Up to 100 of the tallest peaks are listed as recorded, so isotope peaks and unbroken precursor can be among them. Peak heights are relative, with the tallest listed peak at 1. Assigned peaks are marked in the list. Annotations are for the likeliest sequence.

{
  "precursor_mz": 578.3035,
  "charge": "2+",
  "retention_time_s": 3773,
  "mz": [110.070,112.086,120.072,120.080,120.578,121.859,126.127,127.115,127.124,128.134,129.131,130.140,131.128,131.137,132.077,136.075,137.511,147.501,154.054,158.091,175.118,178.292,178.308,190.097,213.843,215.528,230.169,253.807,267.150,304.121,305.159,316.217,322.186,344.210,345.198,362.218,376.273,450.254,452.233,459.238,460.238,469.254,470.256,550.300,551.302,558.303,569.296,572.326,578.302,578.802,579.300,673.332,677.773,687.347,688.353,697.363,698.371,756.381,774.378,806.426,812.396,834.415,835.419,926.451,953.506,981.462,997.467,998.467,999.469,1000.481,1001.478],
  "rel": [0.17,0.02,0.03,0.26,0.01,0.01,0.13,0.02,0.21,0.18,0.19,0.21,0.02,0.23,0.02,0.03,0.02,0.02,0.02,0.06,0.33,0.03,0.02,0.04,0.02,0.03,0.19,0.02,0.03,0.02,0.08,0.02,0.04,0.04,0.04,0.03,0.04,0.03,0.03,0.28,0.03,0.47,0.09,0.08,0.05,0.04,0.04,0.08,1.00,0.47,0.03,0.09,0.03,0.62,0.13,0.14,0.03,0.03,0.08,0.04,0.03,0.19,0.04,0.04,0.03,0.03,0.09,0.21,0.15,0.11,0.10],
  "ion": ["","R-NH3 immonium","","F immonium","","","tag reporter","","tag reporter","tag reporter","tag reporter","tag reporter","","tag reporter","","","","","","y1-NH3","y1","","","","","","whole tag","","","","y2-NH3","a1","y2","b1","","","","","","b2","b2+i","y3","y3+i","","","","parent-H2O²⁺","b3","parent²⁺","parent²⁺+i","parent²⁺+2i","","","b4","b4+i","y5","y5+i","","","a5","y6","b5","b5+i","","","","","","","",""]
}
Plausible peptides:
1. (tmt)-NDIDFFR [confident, 99%]
Theoretical neutral mass: 1154.5923 Da | Precursor mass error: +0.1 ppm | Share of listed intensity explained: 76% | Bond coverage: 6 of 6 | Residues whose order the peaks leave open: none

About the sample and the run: Organisms in this study: Homo sapiens and Mus musculus. Proteolysis: trypsin. Which fragmentation method? HCD.